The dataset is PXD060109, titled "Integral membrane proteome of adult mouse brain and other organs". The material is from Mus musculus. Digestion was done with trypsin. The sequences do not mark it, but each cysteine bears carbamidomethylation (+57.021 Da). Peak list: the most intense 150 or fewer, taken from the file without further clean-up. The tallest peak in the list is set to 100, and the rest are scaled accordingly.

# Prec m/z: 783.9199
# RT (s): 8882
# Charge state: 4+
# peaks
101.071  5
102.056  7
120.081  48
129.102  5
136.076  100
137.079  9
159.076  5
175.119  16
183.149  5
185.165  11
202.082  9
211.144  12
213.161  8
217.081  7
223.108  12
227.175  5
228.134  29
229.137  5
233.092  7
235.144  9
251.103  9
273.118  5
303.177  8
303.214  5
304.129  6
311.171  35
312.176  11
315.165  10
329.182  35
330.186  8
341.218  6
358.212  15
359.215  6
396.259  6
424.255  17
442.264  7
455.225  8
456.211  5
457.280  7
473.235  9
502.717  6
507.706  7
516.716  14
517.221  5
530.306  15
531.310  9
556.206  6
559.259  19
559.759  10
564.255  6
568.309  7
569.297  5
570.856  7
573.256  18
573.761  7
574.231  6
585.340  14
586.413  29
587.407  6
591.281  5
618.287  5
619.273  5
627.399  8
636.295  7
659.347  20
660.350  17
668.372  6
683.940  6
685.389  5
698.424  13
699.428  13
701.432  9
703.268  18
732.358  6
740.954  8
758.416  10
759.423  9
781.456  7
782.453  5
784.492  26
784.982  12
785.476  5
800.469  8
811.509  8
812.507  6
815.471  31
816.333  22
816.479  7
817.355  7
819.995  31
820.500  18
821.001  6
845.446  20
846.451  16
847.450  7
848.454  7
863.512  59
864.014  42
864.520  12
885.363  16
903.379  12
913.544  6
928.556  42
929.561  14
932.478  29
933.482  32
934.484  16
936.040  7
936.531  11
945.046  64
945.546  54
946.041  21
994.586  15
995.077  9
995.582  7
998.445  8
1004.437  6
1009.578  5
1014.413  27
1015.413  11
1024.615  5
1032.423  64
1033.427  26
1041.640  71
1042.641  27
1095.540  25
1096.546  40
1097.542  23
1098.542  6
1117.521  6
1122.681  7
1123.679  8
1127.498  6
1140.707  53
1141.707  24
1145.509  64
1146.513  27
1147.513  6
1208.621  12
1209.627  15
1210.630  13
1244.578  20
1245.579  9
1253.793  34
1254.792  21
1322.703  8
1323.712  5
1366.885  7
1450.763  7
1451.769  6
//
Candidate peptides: {"FSDSHELSELVYSASNLLVLLNDGILRK": "99%"}
PTMs: none | Molecular formula: C140H226N36O45 | Monoisotopic mass: 3131.6503 Da | Precursor error: +0.1 ppm | Share of listed intensity explained: 59% | Cleavages seen: 17 of 27 | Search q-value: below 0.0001 | Source protein: Peroxisomal membrane protein PEX16 (Pex16, Q91XC9) | Location: 40-67 | Species: Mus musculus
Ion assignments: 102.056 (imm E), 120.081 (imm F), 129.102 (y1-H2O), 136.076 (imm Y), 137.079 (imm Y isotope), 159.076 (int. SA), 185.165 (int. LV-CO), 202.082 (int. SN), 213.161 (int. LV), 217.081 (int. SE), 223.108 (int. YS-CO), 227.175 (int. LL), 233.092 (int. YS-H2O), 251.103 (int. YS), 273.118 (int. ASN), 303.214 (y2), 315.165 (int. SNL), 341.218 (int. NLL), 507.706 (b9-H2O²⁺), 516.716 (b9²⁺), 517.221 (b9²⁺ isotope), 564.255 (b10-H2O²⁺), 570.856 (y10²⁺), 573.256 (b10²⁺), 573.761 (b10²⁺ isotope), 574.231 (b5), 627.399 (y11²⁺), 683.940 (y12²⁺), 701.432 (y6), 703.268 (b6), 740.954 (y13²⁺), 815.471 (y7), 816.479 (y7 isotope), 819.995 (y15²⁺), 820.500 (y15²⁺ isotope), 821.001 (y15²⁺ 2nd isotope), 863.512 (y16²⁺), 864.014 (y16²⁺ isotope), 864.520 (y16²⁺ 2nd isotope), 885.363 (b8-H2O), 903.379 (b8), 928.556 (y8), 929.561 (y8 isotope), 936.040 (y17-H2O²⁺), 936.531 (y17-NH3²⁺), 945.046 (y17²⁺), 945.546 (y17²⁺ isotope), 946.041 (y17²⁺ 2nd isotope), 994.586 (y18²⁺), 1004.437 (a9), 1014.413 (b9-H2O), 1015.413 (b9-H2O isotope), 1024.615 (y9-NH3), 1032.423 (b9), 1033.427 (b9 isotope), 1041.640 (y9), 1042.641 (y9 isotope), 1117.521 (a10), 1123.679 (y10-NH3), 1127.498 (b10-H2O), 1140.707 (y10), 1141.707 (y10 isotope), 1145.509 (b10), 1146.513 (b10 isotope), 1147.513 (b10 2nd isotope), 1244.578 (b11), 1245.579 (b11 isotope), 1253.793 (y11), 1254.792 (y11 isotope), 1366.885 (y12)
Likely co-fragmented peptide: LNTIPLFVQLLYSSVENIQR, charge 3, m/z 783.11; its peaks: 175.119 (y1), 228.134 (b2), 303.177 (y2), 329.182 (b3), 442.264 (b4), 530.306 (y4), 659.347 (y5), 758.416 (y6), 845.446 (y7), 932.478 (y8), 1095.540 (y9), 1208.621 (y10)